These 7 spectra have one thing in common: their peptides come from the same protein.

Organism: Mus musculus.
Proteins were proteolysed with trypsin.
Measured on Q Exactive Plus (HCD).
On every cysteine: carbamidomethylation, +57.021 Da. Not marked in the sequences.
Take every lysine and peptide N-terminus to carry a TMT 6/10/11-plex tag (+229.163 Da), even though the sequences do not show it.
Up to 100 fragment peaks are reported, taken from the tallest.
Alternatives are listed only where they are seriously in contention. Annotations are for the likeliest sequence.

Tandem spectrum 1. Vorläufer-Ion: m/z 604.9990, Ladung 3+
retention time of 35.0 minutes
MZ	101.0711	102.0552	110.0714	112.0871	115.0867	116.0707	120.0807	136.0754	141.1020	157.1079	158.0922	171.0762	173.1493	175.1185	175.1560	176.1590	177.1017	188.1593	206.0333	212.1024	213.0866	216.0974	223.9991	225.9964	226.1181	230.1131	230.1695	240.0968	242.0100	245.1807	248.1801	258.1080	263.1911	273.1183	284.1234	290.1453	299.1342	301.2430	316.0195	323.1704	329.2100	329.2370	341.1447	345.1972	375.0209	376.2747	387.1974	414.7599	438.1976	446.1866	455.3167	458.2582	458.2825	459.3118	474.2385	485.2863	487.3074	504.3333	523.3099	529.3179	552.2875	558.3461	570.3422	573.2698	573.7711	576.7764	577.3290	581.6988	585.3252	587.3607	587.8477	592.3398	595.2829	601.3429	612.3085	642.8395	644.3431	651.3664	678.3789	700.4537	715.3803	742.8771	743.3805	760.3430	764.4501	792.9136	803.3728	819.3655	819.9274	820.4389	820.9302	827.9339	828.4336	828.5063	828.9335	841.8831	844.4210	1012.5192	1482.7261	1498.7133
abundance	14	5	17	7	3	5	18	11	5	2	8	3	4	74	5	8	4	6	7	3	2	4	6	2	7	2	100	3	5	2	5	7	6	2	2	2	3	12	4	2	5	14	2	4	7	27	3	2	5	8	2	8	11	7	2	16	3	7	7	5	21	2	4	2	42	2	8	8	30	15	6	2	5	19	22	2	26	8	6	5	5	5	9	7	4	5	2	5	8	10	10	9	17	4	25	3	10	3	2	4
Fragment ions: 175.12 -> y1, 290.15 -> y2, 612.31 -> y6, 485.29 -> y7++, 585.33 -> y9++, 642.84 -> y10++, 742.88 -> y12++, 329.24 -> b1, 458.28 -> b2, 529.32 -> b3, 644.34 -> b4, 715.38 -> b5, 844.42 -> b6, 601.34 -> b7++, 678.38 -> b9++, 157.11 -> y1-H2O, 158.09 -> y1-NH3, 273.12 -> y2-NH3, 595.28 -> y6-NH3, 592.34 -> b7-H2O++, 301.24 -> a1, 226.12 -> internal GPA, 258.11 -> internal ADA, 284.12 -> internal PAD, 323.17 -> internal PGPA, 341.14 -> internal GPAD, 438.20 -> internal PGPAD, 558.35 -> internal AEK, 102.06 -> imm(E), 112.09 -> imm(R-NH3), 230.17 -> tag ion, 743.38 -> y12++ isotope
Hits:
  VEADAEKPGPADR | 99%

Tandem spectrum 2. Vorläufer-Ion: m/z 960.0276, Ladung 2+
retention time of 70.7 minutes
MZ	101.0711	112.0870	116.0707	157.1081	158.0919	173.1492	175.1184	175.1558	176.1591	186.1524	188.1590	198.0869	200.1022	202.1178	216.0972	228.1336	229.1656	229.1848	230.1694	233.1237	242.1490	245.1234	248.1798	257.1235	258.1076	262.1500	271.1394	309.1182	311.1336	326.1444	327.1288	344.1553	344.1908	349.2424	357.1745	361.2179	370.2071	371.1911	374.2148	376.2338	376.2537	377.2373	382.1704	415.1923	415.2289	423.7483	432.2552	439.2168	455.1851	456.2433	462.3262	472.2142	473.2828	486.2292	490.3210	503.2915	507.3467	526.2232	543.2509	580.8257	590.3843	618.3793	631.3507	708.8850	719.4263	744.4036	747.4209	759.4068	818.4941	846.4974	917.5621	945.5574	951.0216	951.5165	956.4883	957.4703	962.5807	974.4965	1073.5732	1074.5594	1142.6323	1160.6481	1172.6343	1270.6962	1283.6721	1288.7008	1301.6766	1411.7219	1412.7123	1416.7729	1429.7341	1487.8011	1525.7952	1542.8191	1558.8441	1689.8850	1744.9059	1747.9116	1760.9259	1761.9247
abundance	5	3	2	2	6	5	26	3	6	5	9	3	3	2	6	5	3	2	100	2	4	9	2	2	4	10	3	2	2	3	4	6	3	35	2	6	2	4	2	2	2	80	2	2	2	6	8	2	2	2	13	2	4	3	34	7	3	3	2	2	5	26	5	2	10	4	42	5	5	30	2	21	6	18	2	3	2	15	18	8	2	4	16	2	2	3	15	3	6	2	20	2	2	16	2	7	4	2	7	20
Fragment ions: 175.12 -> y1, 262.15 -> y2, 361.22 -> y3, 432.26 -> y4, 503.29 -> y5, 631.35 -> y6, 759.41 -> y7, 974.50 -> y9, 1073.57 -> y10, 1172.63 -> y11, 1301.68 -> y12, 1429.73 -> y13, 1542.82 -> y14, 377.24 -> b1, 490.32 -> b2, 618.38 -> b3, 747.42 -> b4, 846.50 -> b5, 945.56 -> b6, 1160.65 -> b8, 1288.70 -> b9, 1416.77 -> b10, 1487.80 -> b11, 1558.84 -> b12, 157.11 -> y1-H2O, 158.09 -> y1-NH3, 245.12 -> y2-NH3, 344.19 -> y3-NH3, 415.23 -> y4-NH3, 956.49 -> y9-H2O, 957.47 -> y9-NH3, 1283.67 -> y12-H2O, 1411.72 -> y13-H2O, 1412.71 -> y13-NH3, 1525.80 -> y14-NH3, 1142.63 -> b8-H2O, 1270.70 -> b9-H2O, 349.24 -> a1, 462.33 -> a2, 590.38 -> a3, 719.43 -> a4, 818.49 -> a5, 917.56 -> a6, 951.02 -> prec-H2O++, 951.52 -> prec-NH3++, 198.09 -> internal QS-H2O, 200.10 -> internal QA, 216.10 -> internal QS, 228.13 -> internal VQ, 242.15 -> internal IQ, 257.12 -> internal QQ, 258.11 -> internal QE, 271.14 -> internal QAA, 326.14 -> internal QSQ-H2O, 344.16 -> internal QSQ, 357.17 -> internal QEV, 370.21 -> internal QAAV, 371.19 -> internal IQE, 415.19 -> internal SQQA, 456.24 -> internal QEVV, 472.21 -> internal QSQQ, 101.07 -> imm(Q), 112.09 -> imm(R-NH3), 230.17 -> tag ion
Hits:
  FIQEVVQSQQAAVSR | 99%

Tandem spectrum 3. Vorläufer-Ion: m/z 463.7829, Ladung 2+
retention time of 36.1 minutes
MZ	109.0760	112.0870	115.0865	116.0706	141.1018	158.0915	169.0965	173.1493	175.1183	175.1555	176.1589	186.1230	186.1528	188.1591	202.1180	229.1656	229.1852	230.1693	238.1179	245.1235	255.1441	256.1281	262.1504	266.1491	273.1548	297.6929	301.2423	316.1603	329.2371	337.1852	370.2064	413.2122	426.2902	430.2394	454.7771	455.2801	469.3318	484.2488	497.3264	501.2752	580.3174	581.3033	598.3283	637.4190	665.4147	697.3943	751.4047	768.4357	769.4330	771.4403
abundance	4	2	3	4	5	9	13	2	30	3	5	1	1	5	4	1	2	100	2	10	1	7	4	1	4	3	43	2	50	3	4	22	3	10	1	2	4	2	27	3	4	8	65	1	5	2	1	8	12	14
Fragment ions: 175.12 -> y1, 262.15 -> y2, 430.24 -> y4, 501.28 -> y5, 598.33 -> y6, 329.24 -> b1, 426.29 -> b2, 497.33 -> b3, 665.41 -> b5, 158.09 -> y1-NH3, 245.12 -> y2-NH3, 316.16 -> y3-NH3, 413.21 -> y4-NH3, 484.25 -> y5-NH3, 580.32 -> y6-H2O, 581.30 -> y6-NH3, 301.24 -> a1, 469.33 -> a3, 637.42 -> a5, 454.78 -> prec-H2O++, 141.10 -> internal PA-CO, 169.10 -> internal PA, 238.12 -> internal PAS-H2O, 256.13 -> internal PAS, 266.15 -> internal PAP, 337.19 -> internal PAPA, 112.09 -> imm(R-NH3), 230.17 -> tag ion
Hits:
  VPAPASR | 98%

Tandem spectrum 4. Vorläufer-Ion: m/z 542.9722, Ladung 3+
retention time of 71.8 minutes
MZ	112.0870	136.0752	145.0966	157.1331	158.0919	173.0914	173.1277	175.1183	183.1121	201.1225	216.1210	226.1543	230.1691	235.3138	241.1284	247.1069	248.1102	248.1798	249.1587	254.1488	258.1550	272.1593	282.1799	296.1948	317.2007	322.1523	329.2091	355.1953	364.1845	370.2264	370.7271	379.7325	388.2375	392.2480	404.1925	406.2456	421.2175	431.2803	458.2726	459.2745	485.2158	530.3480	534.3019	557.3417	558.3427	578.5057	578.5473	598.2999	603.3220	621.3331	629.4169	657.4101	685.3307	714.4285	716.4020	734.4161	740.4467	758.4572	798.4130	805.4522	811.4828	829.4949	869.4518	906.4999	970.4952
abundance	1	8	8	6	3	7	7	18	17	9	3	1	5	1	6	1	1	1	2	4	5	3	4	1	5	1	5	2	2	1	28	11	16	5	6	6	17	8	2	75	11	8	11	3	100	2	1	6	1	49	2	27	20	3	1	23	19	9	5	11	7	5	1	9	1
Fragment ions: 175.12 -> y1, 322.15 -> y2, 485.22 -> y3, 598.30 -> y4, 685.33 -> y5, 798.41 -> y6, 869.45 -> y7, 970.50 -> y8, 317.20 -> b1, 388.24 -> b2, 459.27 -> b3, 558.34 -> b4, 657.41 -> b5, 758.46 -> b6, 829.49 -> b7, 158.09 -> y1-NH3, 258.16 -> y2-CH4SO, 421.22 -> y3-CH4SO, 534.30 -> y4-CH4SO, 621.33 -> y5-CH4SO, 734.42 -> y6-CH4SO, 805.45 -> y7-CH4SO, 906.50 -> y8-CH4SO, 370.23 -> b2-H2O, 740.45 -> b6-H2O, 811.48 -> b7-H2O, 431.28 -> a3, 530.35 -> a4, 629.42 -> a5, 145.10 -> internal TA-CO, 173.09 -> internal TA, 173.13 -> internal VT-CO, 183.11 -> internal VT-H2O, 201.12 -> internal VT, 254.15 -> internal VTA-H2O, 272.16 -> internal VTA, 364.18 -> internal SLY, 112.09 -> imm(R-NH3), 136.08 -> imm(Y), 230.17 -> tag ion
Hits:
  SAAVVTAISLYM[Oxidation]R | 99%

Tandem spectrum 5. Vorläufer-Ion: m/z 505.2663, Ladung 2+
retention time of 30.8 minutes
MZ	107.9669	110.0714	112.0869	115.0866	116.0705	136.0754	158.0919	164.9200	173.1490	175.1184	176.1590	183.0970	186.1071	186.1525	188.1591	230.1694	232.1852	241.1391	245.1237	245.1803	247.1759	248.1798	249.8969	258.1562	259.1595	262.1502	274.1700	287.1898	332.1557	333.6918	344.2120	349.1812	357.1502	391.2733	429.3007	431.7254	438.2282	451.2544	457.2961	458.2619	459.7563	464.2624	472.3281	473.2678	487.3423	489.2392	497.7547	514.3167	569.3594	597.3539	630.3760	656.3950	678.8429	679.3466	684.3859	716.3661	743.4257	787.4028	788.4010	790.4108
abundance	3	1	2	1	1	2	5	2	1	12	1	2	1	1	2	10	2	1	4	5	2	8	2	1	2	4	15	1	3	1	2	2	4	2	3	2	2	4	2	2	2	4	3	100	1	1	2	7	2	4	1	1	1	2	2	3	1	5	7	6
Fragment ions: 175.12 -> y1, 262.15 -> y2, 349.18 -> y3, 287.19 -> b1, 344.21 -> b2, 457.30 -> b3, 514.32 -> b4, 158.09 -> y1-NH3, 245.12 -> y2-NH3, 332.16 -> y3-NH3, 489.24 -> y5-CH4SO, 597.35 -> b5-CH4SO, 684.39 -> b6-CH4SO, 429.30 -> a3, 473.27 -> prec-CH4SO++, 112.09 -> imm(R-NH3), 230.17 -> tag ion
Hits:
  GGLGM[Oxidation]SSR | 99%

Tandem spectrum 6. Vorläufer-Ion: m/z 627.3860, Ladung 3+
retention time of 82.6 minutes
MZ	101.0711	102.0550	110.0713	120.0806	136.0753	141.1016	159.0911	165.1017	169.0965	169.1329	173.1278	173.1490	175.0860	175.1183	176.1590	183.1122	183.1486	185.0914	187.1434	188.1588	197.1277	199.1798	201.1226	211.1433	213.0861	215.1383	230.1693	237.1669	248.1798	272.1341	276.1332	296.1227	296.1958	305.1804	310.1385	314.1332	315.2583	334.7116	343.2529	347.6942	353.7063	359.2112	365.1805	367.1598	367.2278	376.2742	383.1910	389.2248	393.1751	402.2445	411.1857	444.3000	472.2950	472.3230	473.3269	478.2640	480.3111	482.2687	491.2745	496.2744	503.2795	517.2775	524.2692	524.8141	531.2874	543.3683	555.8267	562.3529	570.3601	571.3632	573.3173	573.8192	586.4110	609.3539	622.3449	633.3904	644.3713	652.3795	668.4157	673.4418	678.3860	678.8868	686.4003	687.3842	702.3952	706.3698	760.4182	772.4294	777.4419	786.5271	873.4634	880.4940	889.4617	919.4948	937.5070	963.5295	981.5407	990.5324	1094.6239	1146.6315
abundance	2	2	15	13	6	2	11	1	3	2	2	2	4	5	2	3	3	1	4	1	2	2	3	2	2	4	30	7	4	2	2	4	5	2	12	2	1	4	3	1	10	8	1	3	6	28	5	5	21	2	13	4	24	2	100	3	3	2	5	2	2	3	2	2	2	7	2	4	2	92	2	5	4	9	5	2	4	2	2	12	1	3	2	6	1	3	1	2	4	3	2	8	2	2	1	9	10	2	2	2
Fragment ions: 376.27 -> y1, 473.33 -> y2, 237.17 -> y2++, 586.41 -> y3, 673.44 -> y4, 786.53 -> y5, 359.21 -> b1, 472.30 -> b2, 571.36 -> b3, 668.42 -> b4, 880.49 -> b6, 981.54 -> b7, 1094.62 -> b8, 963.53 -> b7-H2O, 444.30 -> a2, 543.37 -> a3, 169.13 -> internal VP-CO, 173.13 -> internal LS-CO, 183.11 -> internal LS-H2O, 183.15 -> internal LP-CO, 185.09 -> internal PD-CO, 187.14 -> internal TL-CO, 197.13 -> internal VP, 201.12 -> internal LS, 211.14 -> internal LP, 213.09 -> internal PD, 215.14 -> internal TL, 296.12 -> internal PDT-H2O, 310.14 -> internal PPD, 314.13 -> internal PDT, 411.19 -> internal PPDT, 524.27 -> internal PPDTL, 102.06 -> imm(E), 230.17 -> tag ion
Hits:
  ELVPPDTLLSLPK | 99%

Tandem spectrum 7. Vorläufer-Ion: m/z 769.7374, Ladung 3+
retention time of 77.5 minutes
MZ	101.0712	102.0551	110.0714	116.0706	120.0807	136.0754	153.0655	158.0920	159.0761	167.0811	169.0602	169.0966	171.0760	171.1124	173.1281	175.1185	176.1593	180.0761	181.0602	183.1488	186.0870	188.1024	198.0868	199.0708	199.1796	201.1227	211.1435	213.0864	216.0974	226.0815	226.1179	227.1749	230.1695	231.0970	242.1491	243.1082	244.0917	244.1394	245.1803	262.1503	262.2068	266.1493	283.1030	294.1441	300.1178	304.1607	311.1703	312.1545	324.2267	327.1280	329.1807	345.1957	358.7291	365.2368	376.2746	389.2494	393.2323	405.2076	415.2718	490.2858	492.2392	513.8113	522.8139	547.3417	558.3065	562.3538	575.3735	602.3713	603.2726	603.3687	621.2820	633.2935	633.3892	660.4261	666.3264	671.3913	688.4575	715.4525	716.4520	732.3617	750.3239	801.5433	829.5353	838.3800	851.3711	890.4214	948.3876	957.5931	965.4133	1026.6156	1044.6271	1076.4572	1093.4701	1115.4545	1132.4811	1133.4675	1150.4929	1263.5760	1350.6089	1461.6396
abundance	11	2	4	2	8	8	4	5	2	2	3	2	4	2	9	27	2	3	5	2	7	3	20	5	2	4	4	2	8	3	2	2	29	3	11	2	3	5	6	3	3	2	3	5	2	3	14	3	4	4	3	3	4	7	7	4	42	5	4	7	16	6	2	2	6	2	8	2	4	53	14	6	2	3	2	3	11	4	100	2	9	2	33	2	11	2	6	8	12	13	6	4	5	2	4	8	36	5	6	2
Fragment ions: 175.12 -> y1, 304.16 -> y2, 405.21 -> y3, 492.24 -> y4, 621.28 -> y5, 750.32 -> y6, 851.37 -> y7, 965.41 -> y8, 1093.47 -> y9, 1150.49 -> y10, 1263.58 -> y11, 1350.61 -> y12, 393.23 -> b1, 490.29 -> b2, 603.37 -> b3, 716.45 -> b4, 829.54 -> b5, 957.59 -> b6, 1044.63 -> b7, 158.09 -> y1-NH3, 603.27 -> y5-H2O, 948.39 -> y8-NH3, 1132.48 -> y10-H2O, 1133.47 -> y10-NH3, 1461.64 -> y13-NH3, 1026.62 -> b7-H2O, 365.24 -> a1, 575.37 -> a3, 688.46 -> a4, 801.54 -> a5, 171.11 -> internal IG, 173.13 -> internal SI-CO, 183.15 -> internal PL-CO, 186.09 -> internal GQ, 188.10 -> internal QS-CO, 198.09 -> internal QS-H2O, 199.18 -> internal LL-CO, 201.12 -> internal SI, 211.14 -> internal PL, 213.09 -> internal TE-H2O, 216.10 -> internal QS, 227.17 -> internal LL, 231.10 -> internal TE, 242.15 -> internal LQ, 243.11 -> internal QN, 311.17 -> internal LQS-H2O, 324.23 -> internal PLL, 329.18 -> internal LQS, 101.07 -> imm(Q), 102.06 -> imm(E), 136.08 -> imm(Y), 230.17 -> tag ion
Hits:
  YPLLLQSIGQNTEESTER | 99%

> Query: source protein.
Rho guanine nucleotide exchange factor 1 (Arhgef1, Q61210).

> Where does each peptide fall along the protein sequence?
FIQEVVQSQQAAVSR (136-150), SAAVVTAISLYMR (213-225), VEADAEKPGPADR (287-299), GGLGMSSR (301-308), ELVPPDTLLSLPK (399-411), YPLLLQSIGQNTEESTER (567-584), VPAPASR (763-769).

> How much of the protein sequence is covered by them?
Residues covered: 87; residues in the protein: 920; coverage: 9%.